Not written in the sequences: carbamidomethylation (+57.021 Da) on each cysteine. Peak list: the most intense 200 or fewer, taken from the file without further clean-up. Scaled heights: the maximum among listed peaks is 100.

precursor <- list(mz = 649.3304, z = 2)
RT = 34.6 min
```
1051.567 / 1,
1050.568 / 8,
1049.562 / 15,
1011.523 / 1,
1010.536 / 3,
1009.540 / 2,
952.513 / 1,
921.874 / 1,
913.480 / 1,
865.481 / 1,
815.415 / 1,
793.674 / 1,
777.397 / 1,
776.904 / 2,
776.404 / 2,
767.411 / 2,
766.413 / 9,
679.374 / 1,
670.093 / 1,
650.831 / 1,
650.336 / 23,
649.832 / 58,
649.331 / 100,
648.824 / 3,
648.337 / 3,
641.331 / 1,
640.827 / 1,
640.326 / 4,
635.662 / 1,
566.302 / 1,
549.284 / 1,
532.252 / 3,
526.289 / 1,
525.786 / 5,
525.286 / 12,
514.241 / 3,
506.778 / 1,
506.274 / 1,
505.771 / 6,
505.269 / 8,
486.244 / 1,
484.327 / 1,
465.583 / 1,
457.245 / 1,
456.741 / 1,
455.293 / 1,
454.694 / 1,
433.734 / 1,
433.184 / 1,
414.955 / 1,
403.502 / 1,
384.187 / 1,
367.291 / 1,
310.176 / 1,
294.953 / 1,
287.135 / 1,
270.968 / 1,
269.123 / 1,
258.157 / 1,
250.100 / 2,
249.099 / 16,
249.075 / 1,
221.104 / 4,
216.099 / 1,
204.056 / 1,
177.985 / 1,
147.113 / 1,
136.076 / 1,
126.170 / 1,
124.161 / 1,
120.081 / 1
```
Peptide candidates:
* [-17.0265]-QHPSVSLQQYK [0.99]
Chemical formula: C58H88N16O18; Precursor error: -0.0 ppm; Intensity explained: 84%; Backbone bonds with an ion: 7 of 10; Source protein: tRNA (32-2'-O)-methyltransferase regulator THADA (THADA, Q6YHU6); Species: Homo sapiens; Precursor neutral mass: 1296.646 Da; Residues the ladder does not order: Q1-H2, L7-Q9
Assignments:
136.08 → imm(Y)
147.11 → y1
221.10 → a2
249.10 → b2
250.10 → b2 isotope
310.18 → y2
433.18 → b4
457.25 → int SLQQ
514.24 → b5-18
525.29 → y9^2
525.79 → y9^2 isotope
526.29 → y9^2 2nd isotope
532.25 → b5
640.33 → p-18^2
640.83 → p-18^2 isotope
641.33 → p-18^2 2nd isotope
649.33 → p^2
649.83 → p^2 isotope
650.34 → p^2 2nd isotope
679.37 → y5
766.41 → y6
767.41 → y6 isotope
865.48 → y7
952.51 → y8
1049.56 → y9
1050.57 → y9 isotope
1051.57 → y9 2nd isotope

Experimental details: The sample originates from Homo sapiens. Digestion was done with trypsin. Tandem mass spectra were obtained by HCD.